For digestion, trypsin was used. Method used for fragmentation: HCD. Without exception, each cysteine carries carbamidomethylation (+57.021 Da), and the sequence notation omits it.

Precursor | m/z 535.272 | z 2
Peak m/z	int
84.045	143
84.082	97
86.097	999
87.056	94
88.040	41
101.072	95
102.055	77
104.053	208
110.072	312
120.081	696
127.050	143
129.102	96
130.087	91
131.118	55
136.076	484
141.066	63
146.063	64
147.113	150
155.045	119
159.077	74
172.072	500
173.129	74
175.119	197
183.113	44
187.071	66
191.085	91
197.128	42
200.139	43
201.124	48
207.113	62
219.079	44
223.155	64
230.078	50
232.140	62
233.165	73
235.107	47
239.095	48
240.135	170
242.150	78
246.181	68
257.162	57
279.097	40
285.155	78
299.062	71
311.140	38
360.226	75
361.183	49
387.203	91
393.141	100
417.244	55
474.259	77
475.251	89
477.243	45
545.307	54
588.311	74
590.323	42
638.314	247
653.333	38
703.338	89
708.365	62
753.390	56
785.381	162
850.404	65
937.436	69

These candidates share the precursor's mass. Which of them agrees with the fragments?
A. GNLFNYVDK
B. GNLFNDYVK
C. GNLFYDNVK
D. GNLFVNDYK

Answer: C

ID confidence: confident, 99%
Assignments: 84.082 -> K-NH3 immonium; 86.097 -> L/I immonium; 87.056 -> N immonium; 88.040 -> D immonium; 120.081 -> F immonium; 129.102 -> y1-H2O; 130.087 -> y1-NH3; 136.076 -> Y immonium; 147.113 -> y1; 155.045 -> b2-NH3; 172.072 -> b2; 230.078 -> DN internal; 246.181 -> y2; 257.162 -> a3; 279.097 -> YD internal; 285.155 -> b3; 311.140 -> FY internal; 360.226 -> y3; 393.141 -> YDN internal; 475.251 -> y4; 638.314 -> y5; 785.381 -> y6